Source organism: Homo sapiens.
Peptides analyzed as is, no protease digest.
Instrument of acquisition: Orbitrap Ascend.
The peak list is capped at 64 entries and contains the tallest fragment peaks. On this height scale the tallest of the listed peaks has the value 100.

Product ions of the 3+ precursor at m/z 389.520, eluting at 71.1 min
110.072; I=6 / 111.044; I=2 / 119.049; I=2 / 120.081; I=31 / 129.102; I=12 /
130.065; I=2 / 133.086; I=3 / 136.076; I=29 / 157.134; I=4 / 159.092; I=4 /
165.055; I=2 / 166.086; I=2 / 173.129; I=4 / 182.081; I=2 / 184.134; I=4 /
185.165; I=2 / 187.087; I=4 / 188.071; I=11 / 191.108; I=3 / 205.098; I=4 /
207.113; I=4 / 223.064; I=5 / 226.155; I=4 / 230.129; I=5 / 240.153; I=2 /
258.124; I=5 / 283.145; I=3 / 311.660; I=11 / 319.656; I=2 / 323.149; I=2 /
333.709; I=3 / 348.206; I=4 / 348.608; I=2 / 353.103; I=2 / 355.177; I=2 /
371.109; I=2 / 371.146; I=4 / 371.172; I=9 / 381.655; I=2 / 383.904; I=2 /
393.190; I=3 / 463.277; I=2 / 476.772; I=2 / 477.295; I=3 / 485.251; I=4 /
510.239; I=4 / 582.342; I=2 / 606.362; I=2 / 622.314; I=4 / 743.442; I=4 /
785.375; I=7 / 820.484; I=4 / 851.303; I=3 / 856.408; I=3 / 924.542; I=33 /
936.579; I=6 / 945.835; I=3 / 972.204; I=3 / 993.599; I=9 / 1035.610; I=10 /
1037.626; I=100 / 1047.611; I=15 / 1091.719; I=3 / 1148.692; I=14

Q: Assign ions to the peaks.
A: y1 (166.09), y3 (485.25), y4 (622.31), y4²⁺ (311.66), y5 (785.38), y5²⁺ (393.19), y6 (856.41), y7²⁺ (510.24), a2 (283.15), immonium H (110.07), immonium F (120.08), immonium Y (136.08)

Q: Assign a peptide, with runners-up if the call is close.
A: FYAYHYRF, 99%